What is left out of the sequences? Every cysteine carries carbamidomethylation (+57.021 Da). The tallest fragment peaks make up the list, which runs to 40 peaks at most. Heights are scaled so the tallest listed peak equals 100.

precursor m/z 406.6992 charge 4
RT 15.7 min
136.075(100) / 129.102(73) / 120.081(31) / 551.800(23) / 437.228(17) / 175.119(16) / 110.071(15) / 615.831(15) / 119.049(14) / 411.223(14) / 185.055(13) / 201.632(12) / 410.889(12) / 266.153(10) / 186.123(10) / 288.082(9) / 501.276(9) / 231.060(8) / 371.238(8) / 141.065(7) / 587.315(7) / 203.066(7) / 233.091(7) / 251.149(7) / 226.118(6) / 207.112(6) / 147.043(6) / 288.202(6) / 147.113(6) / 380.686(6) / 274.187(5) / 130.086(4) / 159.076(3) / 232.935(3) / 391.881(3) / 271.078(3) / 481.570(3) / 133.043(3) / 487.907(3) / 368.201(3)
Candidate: YDDGATKLNDEARR
Certainty: 99%
Monoisotopic mass: 1622.7649 Da
Explained intensity: 53%
Bond coverage: 9 of 13
From protein: Protein FAM3C (FAM3C, Q92520)
Organism: Homo sapiens
Neutral mass: 1622.768 Da
Marked peaks: {"y1": 175.119, "y3++": 201.632, "y4++": 266.153, "y6++": 380.686, "y7++": 437.228, "y8++": 501.276, "y9++": 551.800, "y9+++": 368.201, "y10++": 587.315, "y10+++": 391.881, "y11++": 615.831, "y11+++": 410.889, "DD-CO internal": 203.066, "DD internal": 231.060, "DDG internal": 288.082, "immonium Y": 136.075, "y11+++ isotope": 411.223}

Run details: Taxonomy: Homo sapiens. Precursor fragmentation: HCD.